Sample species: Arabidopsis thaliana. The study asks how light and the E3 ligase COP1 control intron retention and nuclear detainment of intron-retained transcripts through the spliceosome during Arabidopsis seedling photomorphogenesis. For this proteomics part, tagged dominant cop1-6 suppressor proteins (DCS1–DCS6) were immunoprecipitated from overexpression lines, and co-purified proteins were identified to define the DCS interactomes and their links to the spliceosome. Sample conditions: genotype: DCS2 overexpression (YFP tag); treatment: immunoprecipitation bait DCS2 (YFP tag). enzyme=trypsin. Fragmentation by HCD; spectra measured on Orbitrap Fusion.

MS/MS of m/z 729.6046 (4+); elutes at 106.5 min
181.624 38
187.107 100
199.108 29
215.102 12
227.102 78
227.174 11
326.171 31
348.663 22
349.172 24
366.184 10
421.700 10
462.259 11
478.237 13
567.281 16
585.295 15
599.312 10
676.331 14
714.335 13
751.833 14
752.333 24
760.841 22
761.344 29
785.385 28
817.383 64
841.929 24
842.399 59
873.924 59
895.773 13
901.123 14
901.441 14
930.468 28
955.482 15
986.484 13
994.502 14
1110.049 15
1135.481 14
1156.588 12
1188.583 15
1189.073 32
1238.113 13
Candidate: DVPEVSATEQIILQEKEMM[Oxidation]EHLSDK
Confidence: 0.60
Also possible: DVPEVSATEQIILQEKEM[Oxidation]MEHLSDK (0.40)
Fragment ions for the leading candidate:
181.624 38 n/a
187.107 100 a2
199.108 29 internal PE-CO
215.102 12 b2
227.102 78 internal PE
227.174 11 internal II
326.171 31 internal VPE
348.663 22 n/a
349.172 24 y3
366.184 10 n/a
421.700 10 n/a
462.259 11 y4
478.237 13 n/a
567.281 16 n/a
585.295 15 n/a
599.312 10 y5
676.331 14 n/a
714.335 13 n/a
751.833 14 y12-H2O++
752.333 24 y12-NH3++
760.841 22 y12++
761.344 29 y12++ M+1
785.385 28 y13-CH4SO++
817.383 64 y13++
841.929 24 y14-CH4SO++
842.399 59 n/a
873.924 59 y14++
895.773 13 n/a
901.123 14 y23+++
901.441 14 n/a
930.468 28 y15++
955.482 15 b17++
986.484 13 n/a
994.502 14 y16++
1110.049 15 n/a
1135.481 14 y9
1156.588 12 n/a
1188.583 15 y20++
1189.073 32 n/a
1238.113 13 y21++